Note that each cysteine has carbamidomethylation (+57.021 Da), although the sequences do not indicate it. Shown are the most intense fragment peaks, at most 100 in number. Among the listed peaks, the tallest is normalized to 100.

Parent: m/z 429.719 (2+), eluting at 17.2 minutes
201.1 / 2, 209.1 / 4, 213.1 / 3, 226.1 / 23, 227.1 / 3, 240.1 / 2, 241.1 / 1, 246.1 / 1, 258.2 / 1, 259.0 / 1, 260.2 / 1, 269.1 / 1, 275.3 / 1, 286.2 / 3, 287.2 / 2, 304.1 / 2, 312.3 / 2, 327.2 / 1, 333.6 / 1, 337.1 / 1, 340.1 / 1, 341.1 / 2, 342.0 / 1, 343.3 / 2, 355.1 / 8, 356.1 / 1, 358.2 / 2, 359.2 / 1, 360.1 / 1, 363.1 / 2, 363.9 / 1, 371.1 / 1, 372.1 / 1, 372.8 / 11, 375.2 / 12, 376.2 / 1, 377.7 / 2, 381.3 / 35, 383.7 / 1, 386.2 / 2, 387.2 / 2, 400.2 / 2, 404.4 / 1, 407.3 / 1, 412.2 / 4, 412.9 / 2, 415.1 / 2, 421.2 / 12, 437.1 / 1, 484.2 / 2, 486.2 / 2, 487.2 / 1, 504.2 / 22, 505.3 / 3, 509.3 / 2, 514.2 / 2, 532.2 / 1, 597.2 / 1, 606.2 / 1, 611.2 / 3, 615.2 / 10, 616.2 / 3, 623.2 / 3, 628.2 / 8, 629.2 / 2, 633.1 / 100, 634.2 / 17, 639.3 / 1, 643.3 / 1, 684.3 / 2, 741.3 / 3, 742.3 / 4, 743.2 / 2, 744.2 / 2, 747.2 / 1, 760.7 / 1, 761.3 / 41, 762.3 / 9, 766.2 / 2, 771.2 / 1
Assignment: PKEEAER 99%
PTMs: none
Chemical formula: C35H59N11O14
Theoretical neutral mass: 857.4243 Da
Share of listed intensity explained: 69%
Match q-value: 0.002
Observed mass: 857.423 Da
Peptide ends: one end was not made by the enzyme
Assigned peaks: y2 at 304.1, y3 at 375.2, y4 at 504.2, y5 at 633.1, y6 at 761.3, y6^2+ at 381.3, b2 at 226.1, b3 at 355.1, y2-H2O at 286.2, y3-NH3 at 358.2, y4-H2O at 486.2, y5-H2O at 615.2, b2-NH3 at 209.1, b3 iso1 at 356.1, y3 iso1 at 376.2, y4 iso1 at 505.3, y5 iso1 at 634.2, y6 iso1 at 762.3

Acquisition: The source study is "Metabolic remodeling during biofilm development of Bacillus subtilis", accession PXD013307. In terms of species, the sample is from Bacillus subtilis subsp. subtilis NCIB 3610 = ATCC 6051 = DSM 10. Sample conditions: strain: NCIB 3610; material: pellicle biofilm cells; time: 28 h. Digestion protease: trypsin. Peptide fragmentation: HCD. Fragment m/z values are accurate only to about 0.5.